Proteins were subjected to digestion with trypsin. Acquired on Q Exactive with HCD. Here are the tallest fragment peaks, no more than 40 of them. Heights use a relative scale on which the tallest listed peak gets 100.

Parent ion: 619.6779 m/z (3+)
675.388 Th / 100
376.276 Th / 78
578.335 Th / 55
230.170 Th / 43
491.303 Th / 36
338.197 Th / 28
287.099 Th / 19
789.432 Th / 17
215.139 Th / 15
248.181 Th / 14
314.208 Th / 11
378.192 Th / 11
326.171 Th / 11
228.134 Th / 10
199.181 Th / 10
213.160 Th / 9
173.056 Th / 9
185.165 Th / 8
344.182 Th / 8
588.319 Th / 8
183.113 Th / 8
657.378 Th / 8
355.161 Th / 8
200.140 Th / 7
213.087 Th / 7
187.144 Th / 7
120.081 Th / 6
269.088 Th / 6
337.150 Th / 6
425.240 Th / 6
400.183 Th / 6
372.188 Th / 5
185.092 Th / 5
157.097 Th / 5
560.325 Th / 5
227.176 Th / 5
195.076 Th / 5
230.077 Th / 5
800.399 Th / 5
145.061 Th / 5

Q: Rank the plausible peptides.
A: GDNLETLVLLNPSDK[TMT6plex]
Confidence: 0.99

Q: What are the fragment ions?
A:
a2	145.061
int. PS-CO	157.097
b2	173.056
int. PS	185.092
int. LV-CO	185.165
int. TL-CO	187.144
int. LL-CO	199.181
int. NL-CO	200.140
int. LV	213.160
int. TL	215.139
int. LL	227.176
int. NL	228.134
int. DN	230.077
intact tag	230.170
b3-H2O	269.088
b3	287.099
int. TLV	314.208
int. LET-H2O	326.171
y4 2+	338.197
int. LET	344.182
a4	372.188
y1	376.276
b4	400.183
y2	491.303
y3-H2O	560.325
y3	578.335
y4-H2O	657.378
y4	675.388
y5	789.432

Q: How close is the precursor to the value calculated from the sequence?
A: The m/z should be 619.6771 in theory, so the error is +1.3 ppm.

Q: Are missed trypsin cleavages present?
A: There are none.

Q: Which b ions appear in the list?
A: b2, b3 and b4.